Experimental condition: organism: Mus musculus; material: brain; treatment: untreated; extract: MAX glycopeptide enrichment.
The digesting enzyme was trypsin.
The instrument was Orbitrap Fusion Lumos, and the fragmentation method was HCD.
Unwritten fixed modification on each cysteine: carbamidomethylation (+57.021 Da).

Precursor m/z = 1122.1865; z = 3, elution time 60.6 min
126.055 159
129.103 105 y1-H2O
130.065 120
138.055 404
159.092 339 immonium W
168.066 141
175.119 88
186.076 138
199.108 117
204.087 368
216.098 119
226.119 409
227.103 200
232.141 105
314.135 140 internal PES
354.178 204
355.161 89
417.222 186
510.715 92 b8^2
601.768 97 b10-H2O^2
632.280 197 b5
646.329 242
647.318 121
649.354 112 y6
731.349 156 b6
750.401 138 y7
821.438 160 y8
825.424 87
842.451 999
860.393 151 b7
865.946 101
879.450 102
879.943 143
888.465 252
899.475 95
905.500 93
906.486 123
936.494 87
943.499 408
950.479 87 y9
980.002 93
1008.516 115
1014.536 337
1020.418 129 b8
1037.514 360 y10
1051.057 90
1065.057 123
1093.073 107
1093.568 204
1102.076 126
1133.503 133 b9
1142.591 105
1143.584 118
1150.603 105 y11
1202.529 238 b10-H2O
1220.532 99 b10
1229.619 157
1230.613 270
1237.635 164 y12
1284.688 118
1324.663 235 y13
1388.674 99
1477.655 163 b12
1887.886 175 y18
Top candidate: EHEHVVECISWAPESSYSSISEATGSETKK
Confidence: 98%
Elemental formula: C143H218N38O54S; Precursor mass error: +5.2 ppm; Intensity explained: 32%; Bonds covered: 15 of 29; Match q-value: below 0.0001; Neutral mass: 3363.538 Da; Order taken from the database: E1-V5, W11-A12, P13-Y17, G25-K30